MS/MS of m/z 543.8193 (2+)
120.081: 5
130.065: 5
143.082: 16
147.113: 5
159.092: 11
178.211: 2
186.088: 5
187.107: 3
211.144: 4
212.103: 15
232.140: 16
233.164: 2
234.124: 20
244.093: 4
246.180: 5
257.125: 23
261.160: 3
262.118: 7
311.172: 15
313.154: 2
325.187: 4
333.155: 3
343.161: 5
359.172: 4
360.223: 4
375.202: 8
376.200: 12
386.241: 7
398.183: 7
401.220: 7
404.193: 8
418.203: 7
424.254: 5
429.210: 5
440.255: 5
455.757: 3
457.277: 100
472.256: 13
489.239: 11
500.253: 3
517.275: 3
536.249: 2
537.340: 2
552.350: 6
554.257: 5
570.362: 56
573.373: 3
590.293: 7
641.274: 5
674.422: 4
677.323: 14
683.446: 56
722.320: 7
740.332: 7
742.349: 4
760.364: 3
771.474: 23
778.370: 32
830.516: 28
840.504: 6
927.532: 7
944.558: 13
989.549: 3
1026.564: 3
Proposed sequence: AANFLLPNVK
Probability: 99%
Molecular formula: C51H83N13O13
Calculated monoisotopic mass: 1085.6233 Da
Cleavages seen: 8 of 9
Taxon: Trichoplusia ni
Residues whose order the peaks leave open: none
Fragment ions:
120.081: 5 [F immonium]
130.065: 5 [unassigned]
143.082: 16 [b_2]
147.113: 5 [y_1]
159.092: 11 [unassigned]
178.211: 2 [unassigned]
186.088: 5 [internal-AN]
187.107: 3 [unassigned]
211.144: 4 [internal-LP]
212.103: 15 [internal-PN]
232.140: 16 [unassigned]
233.164: 2 [internal-FL-CO]
234.124: 20 [internal-NF-CO]
244.093: 4 [unassigned]
246.180: 5 [y_2]
257.125: 23 [b_3]
261.160: 3 [internal-FL]
262.118: 7 [internal-NF]
311.172: 15 [internal-PNV]
313.154: 2 [unassigned]
325.187: 4 [internal-LPN]
333.155: 3 [internal-ANF]
343.161: 5 [unassigned]
359.172: 4 [unassigned]
360.223: 4 [y_3]
375.202: 8 [internal-NFL]
376.200: 12 [a_4]
386.241: 7 [unassigned]
398.183: 7 [unassigned]
401.220: 7 [unassigned]
404.193: 8 [b_4]
418.203: 7 [unassigned]
424.254: 5 [internal-LPNV]
429.210: 5 [unassigned]
440.255: 5 [y_4-NH3]
455.757: 3 [unassigned]
457.277: 100 [y_4]
472.256: 13 [unassigned]
489.239: 11 [unassigned]
500.253: 3 [b_5-NH3]
517.275: 3 [b_5]
536.249: 2 [unassigned]
537.340: 2 [unassigned]
552.350: 6 [unassigned]
554.257: 5 [unassigned]
570.362: 56 [y_5]
573.373: 3 [unassigned]
590.293: 7 [unassigned]
641.274: 5 [unassigned]
674.422: 4 [unassigned]
677.323: 14 [unassigned]
683.446: 56 [y_6]
722.320: 7 [unassigned]
740.332: 7 [unassigned]
742.349: 4 [unassigned]
760.364: 3 [unassigned]
771.474: 23 [unassigned]
778.370: 32 [unassigned]
830.516: 28 [y_7]
840.504: 6 [unassigned]
927.532: 7 [y_8-NH3]
944.558: 13 [y_8]
989.549: 3 [unassigned]
1026.564: 3 [unassigned]

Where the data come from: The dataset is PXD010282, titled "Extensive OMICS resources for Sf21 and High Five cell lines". Organisms in this study: Spodoptera frugiperda and Trichoplusia ni. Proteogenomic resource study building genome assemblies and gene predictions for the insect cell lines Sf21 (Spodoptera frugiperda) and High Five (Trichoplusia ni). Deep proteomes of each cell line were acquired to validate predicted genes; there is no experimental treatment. Sample details: strain: High Five; material: cells; extract: tryptic peptides, high pH reversed-phase prefractionated; method: MaxQuant Andromeda peak list, HCD FTMS. Proteins were proteolysed with trypsin. Processing: isotope clusters collapsed and converted to charge 1; other peaks left as measured.